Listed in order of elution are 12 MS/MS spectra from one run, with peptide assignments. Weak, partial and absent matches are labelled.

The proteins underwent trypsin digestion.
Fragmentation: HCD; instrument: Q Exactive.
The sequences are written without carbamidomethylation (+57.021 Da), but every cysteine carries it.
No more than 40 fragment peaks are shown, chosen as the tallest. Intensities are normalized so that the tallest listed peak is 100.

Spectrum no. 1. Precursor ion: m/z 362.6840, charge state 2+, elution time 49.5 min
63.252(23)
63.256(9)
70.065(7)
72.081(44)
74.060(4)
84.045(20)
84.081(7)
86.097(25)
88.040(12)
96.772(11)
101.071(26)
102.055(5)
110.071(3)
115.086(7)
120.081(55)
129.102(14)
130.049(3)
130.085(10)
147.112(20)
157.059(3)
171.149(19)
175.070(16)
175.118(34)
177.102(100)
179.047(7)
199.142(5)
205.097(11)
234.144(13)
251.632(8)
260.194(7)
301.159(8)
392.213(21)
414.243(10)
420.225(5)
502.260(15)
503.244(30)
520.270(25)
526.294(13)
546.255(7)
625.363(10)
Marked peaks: 84.045 is Q-NH3 immonium, 84.081 is K-NH3 immonium, 101.071 is Q immonium, 120.081 is F immonium, 129.102 is y1-H2O, 130.085 is y1-NH3, 147.112 is y1, 177.102 is a2, 205.097 is b2, 234.144 is y2, 251.632 is y5-H2O²⁺, 392.213 is y4, 502.260 is y5-H2O, 503.244 is y5-NH3, 520.270 is y5
Peptide call: GFQSASK
Assignment confidence: 70%
Could also be: -

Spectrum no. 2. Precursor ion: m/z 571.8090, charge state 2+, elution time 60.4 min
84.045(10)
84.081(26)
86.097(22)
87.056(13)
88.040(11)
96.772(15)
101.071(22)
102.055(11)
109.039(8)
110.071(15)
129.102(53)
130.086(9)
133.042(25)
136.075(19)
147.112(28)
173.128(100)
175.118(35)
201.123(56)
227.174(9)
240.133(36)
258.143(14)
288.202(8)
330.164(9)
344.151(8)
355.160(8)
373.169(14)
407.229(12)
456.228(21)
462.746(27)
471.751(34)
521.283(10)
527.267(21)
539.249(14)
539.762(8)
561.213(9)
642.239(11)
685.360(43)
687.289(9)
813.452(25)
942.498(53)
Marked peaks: 84.045 is E-H2O immonium, 84.081 is K-NH3 immonium, 86.097 is L/I immonium, 87.056 is N immonium, 88.040 is D immonium, 102.055 is E immonium, 173.128 is a2, 175.118 is y1, 201.123 is b2, 240.133 is EK-H2O internal, 258.143 is EK internal, 330.164 is b3, 355.160 is EKD-H2O internal, 373.169 is EKD internal, 407.229 is y7²⁺, 462.746 is y8-H2O²⁺, 471.751 is y8²⁺, 521.283 is y9²⁺, 685.360 is y6, 813.452 is y7, 942.498 is y8
Peptide call: TVEKDPALNR
Assignment confidence: 98%
Could also be: -

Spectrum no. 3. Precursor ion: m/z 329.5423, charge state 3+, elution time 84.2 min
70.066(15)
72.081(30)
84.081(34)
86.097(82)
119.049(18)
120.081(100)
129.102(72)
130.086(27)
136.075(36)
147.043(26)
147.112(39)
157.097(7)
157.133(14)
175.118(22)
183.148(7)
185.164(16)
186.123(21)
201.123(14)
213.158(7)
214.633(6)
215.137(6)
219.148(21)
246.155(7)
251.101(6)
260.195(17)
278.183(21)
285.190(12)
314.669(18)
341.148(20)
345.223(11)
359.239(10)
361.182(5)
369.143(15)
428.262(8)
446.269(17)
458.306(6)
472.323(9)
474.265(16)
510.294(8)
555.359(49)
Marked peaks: 70.066 is P immonium, 72.081 is V immonium, 84.081 is K-NH3 immonium, 86.097 is L/I immonium, 120.081 is F immonium, 129.102 is VG-CO internal, 157.097 is VG internal, 175.118 is y1, 185.164 is LV-CO internal, 186.123 is GK internal, 213.158 is LV internal, 219.148 is a2, 246.155 is y2, 278.183 is y5²⁺, 285.190 is VGK internal, 345.223 is y3, 458.306 is y4, 555.359 is y5
Peptide call: FVGKPLVAR
Assignment confidence: 99%
Could also be: -

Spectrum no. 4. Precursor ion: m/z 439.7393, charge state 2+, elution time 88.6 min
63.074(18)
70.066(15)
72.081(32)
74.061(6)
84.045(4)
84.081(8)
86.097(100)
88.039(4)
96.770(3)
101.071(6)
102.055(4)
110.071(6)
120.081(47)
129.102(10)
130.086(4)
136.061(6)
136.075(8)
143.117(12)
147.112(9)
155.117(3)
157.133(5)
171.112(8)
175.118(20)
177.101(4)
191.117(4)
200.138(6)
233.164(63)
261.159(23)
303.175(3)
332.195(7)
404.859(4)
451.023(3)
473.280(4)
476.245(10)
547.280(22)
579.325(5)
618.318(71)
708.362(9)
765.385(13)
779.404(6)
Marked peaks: 72.081 is V immonium, 84.045 is E-H2O immonium, 86.097 is L/I immonium, 101.071 is Q immonium, 102.055 is E immonium, 136.075 is Y immonium, 143.117 is a2, 171.112 is b2, 175.118 is y1, 579.325 is y4, 708.362 is y5, 779.404 is y6
Peptide call: VAEQYLR
Assignment confidence: 45%
Could also be: VAEFLSGR (15%)

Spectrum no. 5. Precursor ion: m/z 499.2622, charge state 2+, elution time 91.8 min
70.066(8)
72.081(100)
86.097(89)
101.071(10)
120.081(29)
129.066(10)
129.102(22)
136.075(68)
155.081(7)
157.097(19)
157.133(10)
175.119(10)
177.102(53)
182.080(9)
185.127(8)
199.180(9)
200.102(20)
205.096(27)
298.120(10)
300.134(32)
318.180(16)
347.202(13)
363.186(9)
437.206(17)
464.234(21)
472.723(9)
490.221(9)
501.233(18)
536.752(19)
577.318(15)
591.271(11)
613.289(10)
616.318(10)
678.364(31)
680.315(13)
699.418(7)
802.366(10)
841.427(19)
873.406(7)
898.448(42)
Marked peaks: 72.081 is V immonium, 86.097 is L/I immonium, 129.102 is a2, 136.075 is Y immonium, 157.097 is b2, 363.186 is y3, 464.234 is y4, 577.318 is y5, 678.364 is y6, 841.427 is y7, 898.448 is y8
Peptide call: VGYTITTDK
Assignment confidence: 99%
Could also be: -

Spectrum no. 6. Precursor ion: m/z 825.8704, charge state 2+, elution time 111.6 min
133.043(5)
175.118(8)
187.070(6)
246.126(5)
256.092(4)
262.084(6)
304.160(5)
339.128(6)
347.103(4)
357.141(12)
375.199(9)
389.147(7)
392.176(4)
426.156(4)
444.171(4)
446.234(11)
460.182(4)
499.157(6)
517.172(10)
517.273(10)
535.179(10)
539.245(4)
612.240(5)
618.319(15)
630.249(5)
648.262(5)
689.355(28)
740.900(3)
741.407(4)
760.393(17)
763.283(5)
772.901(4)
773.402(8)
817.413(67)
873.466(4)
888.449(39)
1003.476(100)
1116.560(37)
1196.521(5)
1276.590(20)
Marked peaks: 133.043 is C(cam) immonium, 175.118 is y1, 187.070 is b2, 256.092 is b3-H2O, 304.160 is y2, 357.141 is b4-H2O, 375.199 is y3, 446.234 is y4, 517.172 is b5-H2O, 517.273 is y5, 535.179 is b5, 618.319 is y6, 689.355 is y7, 760.393 is y8, 1116.560 is y12, 1276.590 is y13
Peptide call: ADSTCVDAAAATAAAER
Assignment confidence: 99%
Could also be: -

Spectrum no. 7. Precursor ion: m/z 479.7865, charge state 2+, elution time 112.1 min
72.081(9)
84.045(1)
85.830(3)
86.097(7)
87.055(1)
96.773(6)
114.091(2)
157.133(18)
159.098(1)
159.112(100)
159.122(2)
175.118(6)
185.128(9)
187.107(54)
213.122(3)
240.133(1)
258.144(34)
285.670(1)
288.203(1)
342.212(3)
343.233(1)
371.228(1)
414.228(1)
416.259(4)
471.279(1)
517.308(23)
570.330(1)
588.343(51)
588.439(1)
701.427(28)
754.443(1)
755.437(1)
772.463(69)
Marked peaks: 72.081 is V immonium, 84.045 is Q-NH3 immonium, 86.097 is L/I immonium, 157.133 is AL-CO internal, 159.112 is a2, 175.118 is y1, 185.128 is AL internal, 187.107 is b2, 240.133 is b3-H2O, 258.144 is b3, 285.670 is y5-H2O²⁺, 288.203 is y2, 342.212 is y6-H2O²⁺, 343.233 is a4, 371.228 is b4, 416.259 is y3, 517.308 is y4, 570.330 is y5-H2O, 588.343 is y5, 701.427 is y6, 755.437 is y7-NH3, 772.463 is y7
Peptide call: SVALATQLR
Assignment confidence: 99%
Could also be: -

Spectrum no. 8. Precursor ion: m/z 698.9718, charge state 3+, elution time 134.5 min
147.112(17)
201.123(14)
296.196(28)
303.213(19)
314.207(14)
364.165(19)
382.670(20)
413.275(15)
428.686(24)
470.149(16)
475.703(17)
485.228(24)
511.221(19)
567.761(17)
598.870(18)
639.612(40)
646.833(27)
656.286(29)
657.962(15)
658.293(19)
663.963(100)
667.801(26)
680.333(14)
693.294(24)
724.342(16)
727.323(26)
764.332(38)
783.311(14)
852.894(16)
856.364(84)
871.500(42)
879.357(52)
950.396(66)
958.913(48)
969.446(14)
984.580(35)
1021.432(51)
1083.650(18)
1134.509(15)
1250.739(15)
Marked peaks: 147.112 is y1, 303.213 is y2, 382.670 is y6²⁺, 667.801 is y12²⁺, 693.294 is y5, 724.342 is y13²⁺, 764.332 is y6
Peptide call: (+42.01)-M(+15.99)DSQQLADLAAEACDDRK
Assignment confidence: 90%
Could also be: -
Looks chimeric with: VTIVLGTRPEAIK/2 at m/z 698.93, with 201.123 is b2, 314.207 is b3, 413.275 is b4, 871.500 is y8, 984.580 is y9, 1083.650 is y10, 1250.739 is b12

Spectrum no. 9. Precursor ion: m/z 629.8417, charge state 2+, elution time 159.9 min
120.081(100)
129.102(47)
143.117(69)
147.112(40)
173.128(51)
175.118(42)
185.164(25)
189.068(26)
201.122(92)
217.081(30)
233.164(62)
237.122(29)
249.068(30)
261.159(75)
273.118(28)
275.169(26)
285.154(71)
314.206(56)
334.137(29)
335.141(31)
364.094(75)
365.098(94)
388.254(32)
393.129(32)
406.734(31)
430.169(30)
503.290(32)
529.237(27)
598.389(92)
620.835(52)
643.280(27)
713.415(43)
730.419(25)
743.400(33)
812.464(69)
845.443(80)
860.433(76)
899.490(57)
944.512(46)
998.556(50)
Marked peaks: 120.081 is F immonium, 129.102 is y1-H2O, 147.112 is y1, 275.169 is y2, 388.254 is y3, 430.169 is b4-NH3, 529.237 is b5-NH3, 598.389 is y5, 620.835 is prec-H2O²⁺, 643.280 is b6-H2O, 713.415 is y6
Peptide call: QGFNVDPLLQK
Assignment confidence: 99%
Could also be: -

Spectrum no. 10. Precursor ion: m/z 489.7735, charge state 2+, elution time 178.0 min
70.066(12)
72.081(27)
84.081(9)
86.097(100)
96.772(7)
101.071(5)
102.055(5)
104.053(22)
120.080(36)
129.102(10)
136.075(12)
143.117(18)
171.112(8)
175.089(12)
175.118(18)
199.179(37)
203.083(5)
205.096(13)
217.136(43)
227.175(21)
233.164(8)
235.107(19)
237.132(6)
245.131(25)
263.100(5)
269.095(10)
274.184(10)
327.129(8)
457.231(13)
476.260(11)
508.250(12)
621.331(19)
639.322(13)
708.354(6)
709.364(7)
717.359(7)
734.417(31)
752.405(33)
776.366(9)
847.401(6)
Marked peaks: 86.097 is L/I immonium, 102.055 is E immonium, 104.053 is M immonium, 120.080 is F immonium, 175.118 is y1, 199.179 is II-CO internal, 217.136 is a2, 227.175 is II internal, 245.131 is b2, 508.250 is y4, 621.331 is y5, 734.417 is y6
Peptide call: MIILFEGR
Assignment confidence: 70%
Could also be: -

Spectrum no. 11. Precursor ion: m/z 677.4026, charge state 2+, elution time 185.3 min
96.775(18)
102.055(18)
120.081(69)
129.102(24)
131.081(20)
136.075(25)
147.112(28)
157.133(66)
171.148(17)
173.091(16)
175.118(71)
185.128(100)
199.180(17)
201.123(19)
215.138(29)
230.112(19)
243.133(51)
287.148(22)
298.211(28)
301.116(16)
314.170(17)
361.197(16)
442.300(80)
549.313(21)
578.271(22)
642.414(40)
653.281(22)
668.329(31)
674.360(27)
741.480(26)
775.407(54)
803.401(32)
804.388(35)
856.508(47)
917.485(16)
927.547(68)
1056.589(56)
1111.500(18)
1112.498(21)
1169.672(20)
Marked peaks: 102.055 is E immonium, 129.102 is y1-H2O, 147.112 is y1, 157.133 is a2, 185.128 is b2, 201.123 is SL internal, 215.138 is LE-CO internal, 243.133 is LE internal, 298.211 is b3, 314.170 is LEA internal, 442.300 is y4, 642.414 is y6, 741.480 is y7, 856.508 is y8, 927.547 is y9, 1056.589 is y10, 1169.672 is y11
Peptide call: ALLEADVSLPVVK
Assignment confidence: 99%
Could also be: -

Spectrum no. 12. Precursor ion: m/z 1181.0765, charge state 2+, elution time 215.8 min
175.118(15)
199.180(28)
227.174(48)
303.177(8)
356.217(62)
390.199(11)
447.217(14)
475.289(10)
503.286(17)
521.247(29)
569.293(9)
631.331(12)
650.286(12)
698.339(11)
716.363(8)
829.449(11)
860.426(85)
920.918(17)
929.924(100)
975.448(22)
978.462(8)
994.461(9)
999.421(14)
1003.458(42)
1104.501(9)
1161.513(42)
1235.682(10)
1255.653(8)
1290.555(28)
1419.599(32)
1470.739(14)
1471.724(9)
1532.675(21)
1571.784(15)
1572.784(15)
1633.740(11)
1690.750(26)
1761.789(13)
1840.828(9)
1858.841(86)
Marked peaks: 175.118 is y1, 199.180 is a2, 227.174 is b2, 303.177 is y2, 356.217 is b3, 390.199 is LEF internal, 475.289 is a4, 503.286 is b4, 521.247 is y4, 569.293 is PAGTLE internal, 650.286 is y5, 829.449 is b8, 860.426 is y7, 920.918 is y17-H2O²⁺, 929.924 is y17²⁺, 975.448 is y8, 994.461 is y18-H2O²⁺, 1003.458 is y18²⁺, 1104.501 is y9, 1161.513 is y10, 1290.555 is y11, 1419.599 is y12, 1532.675 is y13, 1633.740 is y14, 1690.750 is y15, 1761.789 is y16, 1840.828 is y17-H2O, 1858.841 is y17
Peptide call: LLEFPAGTLEEGEDPLESMQR
Assignment confidence: 90%
Could also be: -